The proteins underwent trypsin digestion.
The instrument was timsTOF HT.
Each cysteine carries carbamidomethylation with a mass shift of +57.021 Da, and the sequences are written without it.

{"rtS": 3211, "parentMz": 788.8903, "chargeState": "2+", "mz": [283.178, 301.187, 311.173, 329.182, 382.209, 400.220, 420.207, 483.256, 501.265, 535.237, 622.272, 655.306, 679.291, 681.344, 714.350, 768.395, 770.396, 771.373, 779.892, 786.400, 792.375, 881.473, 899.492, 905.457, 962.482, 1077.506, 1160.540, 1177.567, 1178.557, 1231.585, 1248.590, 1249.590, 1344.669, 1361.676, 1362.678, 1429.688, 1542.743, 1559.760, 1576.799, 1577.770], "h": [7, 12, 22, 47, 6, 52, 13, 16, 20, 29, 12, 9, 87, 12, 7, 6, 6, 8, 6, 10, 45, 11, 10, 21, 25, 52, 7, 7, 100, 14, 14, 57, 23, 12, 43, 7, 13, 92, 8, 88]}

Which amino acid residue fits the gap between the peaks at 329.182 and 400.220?
The gap amounts to 71.038; the matching residue is alanine (A) at residue mass 71.037.

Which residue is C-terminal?
That is lysine (K).

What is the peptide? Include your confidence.
NTLATNGLLGSN(deam)GDTK (highly likely, 90%)

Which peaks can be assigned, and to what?
- y7, 679.291
- b4, 400.220
- b3, 329.182
- y8, 792.375
- y5, 535.237
- y10, 962.482
- y14-NH3, 1344.669
- b3-H2O, 311.173
- y9, 905.457
- b5, 501.265
- b5-H2O, 483.256
- y13, 1248.590
- y13-NH3, 1231.585
- y4, 420.207
- y6, 622.272
- a3, 301.187
- y14²⁺, 681.344
- y14, 1361.676
- b9-NH3, 881.473
- b7-NH3, 655.306
- y12-NH3, 1160.540
- y12, 1177.567
- b4-H2O, 382.209
- b8-NH3, 768.395
- parent-H2O²⁺, 779.892

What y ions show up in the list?
y4, y5, y6, y7, y8, y9, y10, y12, y13 and y14.

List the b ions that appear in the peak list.
b3, b4 and b5.